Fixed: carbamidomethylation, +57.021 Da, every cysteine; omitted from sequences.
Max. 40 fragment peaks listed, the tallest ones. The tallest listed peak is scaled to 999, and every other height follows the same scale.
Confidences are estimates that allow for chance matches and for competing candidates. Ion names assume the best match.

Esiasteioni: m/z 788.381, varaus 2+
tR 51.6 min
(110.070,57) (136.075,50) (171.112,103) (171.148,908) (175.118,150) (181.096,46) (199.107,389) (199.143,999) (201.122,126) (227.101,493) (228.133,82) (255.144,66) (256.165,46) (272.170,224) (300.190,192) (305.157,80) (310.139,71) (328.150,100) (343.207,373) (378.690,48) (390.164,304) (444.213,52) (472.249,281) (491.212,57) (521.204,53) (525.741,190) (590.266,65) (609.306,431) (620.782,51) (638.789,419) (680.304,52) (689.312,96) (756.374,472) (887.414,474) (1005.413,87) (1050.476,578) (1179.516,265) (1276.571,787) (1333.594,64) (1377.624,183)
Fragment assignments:
b2	199.143
a2	171.148
y10	1276.571
y8	1050.476
internal PE	227.101
y7	887.414
y6	756.374
y5	609.306
y10^2	638.789
internal TP	199.107
y3	343.207
internal PEY	390.164
y4	472.249
y9	1179.516
y2	272.170
b3	300.190
y8^2	525.741
y11	1377.624
y1	175.118
internal VT	201.122
internal TP-CO	171.112
internal TPE	328.150
y11^2	689.312
internal TPE-H2O	310.139
y2-NH3	255.144
y9^2	590.266
imm. H	110.070
internal TPEY	491.212
internal PEYM	521.204
y7^2	444.213
y11-H2O^2	680.304
imm. Y	136.075
y6^2	378.690
internal TP-H2O	181.096
What it could be:
1) VVTPEYMFHEAPR (99%)
PTMs: none
Chemical formula: C72H106N18O20S
Calculated mass: 1574.7551 Da
Explained intensity: 96%
From protein: Pyruvate:ferredoxin oxidoreductase alpha subunit (forA, A0A0K2G835)
Location: 38-50
Organism: Nitrospira moscoviensis
Measured neutral mass: 1574.747 Da

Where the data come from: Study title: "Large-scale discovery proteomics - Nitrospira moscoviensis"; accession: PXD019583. Sampled organism(s): Nitrospira moscoviensis. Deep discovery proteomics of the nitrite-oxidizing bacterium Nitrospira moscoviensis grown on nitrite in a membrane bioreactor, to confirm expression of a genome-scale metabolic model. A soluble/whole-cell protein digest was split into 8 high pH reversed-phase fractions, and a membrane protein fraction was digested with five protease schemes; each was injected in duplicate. The sample: run type: fraction series; strain: M-1; genome: NZ_CP011801.1; material: cells; medium: NOB mineral salts medium with nitrite; setting: membrane bioreactor, steady state; extract: soluble protein fraction, high pH reversed-phase fractionated; fraction: high pH fraction 5. The peptides result from digestion with trypsin. Instrument: Q Exactive.